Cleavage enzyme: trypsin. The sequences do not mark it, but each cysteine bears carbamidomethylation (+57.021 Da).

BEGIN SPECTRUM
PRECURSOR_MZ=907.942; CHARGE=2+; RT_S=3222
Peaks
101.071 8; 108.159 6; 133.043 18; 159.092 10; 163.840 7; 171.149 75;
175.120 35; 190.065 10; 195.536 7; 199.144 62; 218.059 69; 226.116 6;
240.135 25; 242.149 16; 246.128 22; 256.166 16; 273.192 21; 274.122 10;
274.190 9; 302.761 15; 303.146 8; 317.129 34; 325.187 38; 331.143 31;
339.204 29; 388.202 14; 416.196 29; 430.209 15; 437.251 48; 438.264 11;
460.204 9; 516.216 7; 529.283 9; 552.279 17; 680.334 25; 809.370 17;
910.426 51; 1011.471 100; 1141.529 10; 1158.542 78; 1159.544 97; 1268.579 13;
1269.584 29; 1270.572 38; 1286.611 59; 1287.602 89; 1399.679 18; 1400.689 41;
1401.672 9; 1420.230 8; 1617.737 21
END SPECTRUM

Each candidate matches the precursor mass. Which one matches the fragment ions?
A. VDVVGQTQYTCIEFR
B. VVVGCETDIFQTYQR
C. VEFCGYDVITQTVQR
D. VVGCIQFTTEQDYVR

D, i.e. VVGCIQFTTEQDYVR. b and y ions that find a matching peak: 1 for A, 2 for B, 1 for C and 15 for D.

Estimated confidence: 99%
Fragment matches: 1011.471: y8, 1159.544: y9 13C, 1158.542: y9, 171.149: a2, 218.059: int(GC), 199.144: b2, 1286.611: y10, 910.426: y7, 437.251: y3, 175.120: y1, 317.129: int(VGC), 331.143: int(GCI), 1269.584: y10-NH3, 416.196: b4, 680.334: y5, 246.128: int(CI-CO), 133.043: C(cam) immonium, 1399.679: y11, 809.370: y6, 552.279: y4, 256.166: b3, 242.149: int(IQ), 430.209: int(VGCI), 388.202: a4, 1268.579: y10-H2O, 274.122: int(CI), 1141.529: y9-NH3, 190.065: int(GC-CO), 274.190: y2, 460.204: int(TTEQ), 529.283: b5, 101.071: Q immonium